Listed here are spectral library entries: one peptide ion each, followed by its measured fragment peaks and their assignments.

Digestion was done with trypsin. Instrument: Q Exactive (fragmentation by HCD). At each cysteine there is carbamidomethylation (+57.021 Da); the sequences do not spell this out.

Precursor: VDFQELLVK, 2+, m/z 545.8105
(101.071, 244) <immonium Q>, (102.055, 179) <immonium E>, (104.053, 221),
(110.072, 353), (120.081, 858) <immonium F>, (129.103, 736) <y1-H2O>,
(136.076, 450), (141.102, 486), (147.113, 240) <y1>,
(150.059, 254), (169.097, 406), (187.108, 284) <a2>,
(201.124, 701), (204.134, 165), (213.087, 167),
(215.103, 257) <b2>, (217.134, 677), (229.118, 335),
(233.165, 155), (245.129, 606), (297.156, 288),
(370.209, 145), (388.220, 999), (429.551, 243),
(440.739, 154), (453.700, 236), (460.221, 179),
(467.698, 816), (514.325, 179), (559.779, 159),
(573.774, 217), (595.294, 170), (601.393, 219) <y5>,
(644.335, 147), (729.455, 155) <y6>, (798.924, 317),
(876.520, 302) <y7>, (968.445, 222), (991.546, 346) <y8>,
(1081.532, 156)
Match confidence: secure, 99%

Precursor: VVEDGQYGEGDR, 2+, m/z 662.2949
(101.072, 126) <immonium Q>, (129.103, 156), (136.076, 128) <immonium Y>,
(145.097, 790), (147.113, 225), (171.150, 482) <a2>,
(173.092, 902), (175.119, 251) <y1>, (197.129, 176),
(199.145, 223) <b2>, (203.103, 288), (213.087, 194),
(231.098, 400), (234.145, 252), (256.130, 251),
(272.172, 276), (274.141, 180), (314.135, 103),
(332.145, 105), (344.195, 106), (345.178, 108),
(362.204, 217), (385.173, 228), (403.186, 128),
(532.310, 377), (533.231, 139) <y5>, (566.779, 282),
(603.348, 430), (652.817, 108), (696.294, 174) <y6>,
(732.387, 299), (819.422, 626), (881.377, 191) <y8>,
(920.470, 999), (996.401, 175) <y9>, (1049.511, 395),
(1107.434, 106) <y10-H2O>, (1125.446, 408) <y10>, (1126.433, 146),
(1150.563, 448)
Match confidence: secure, 99%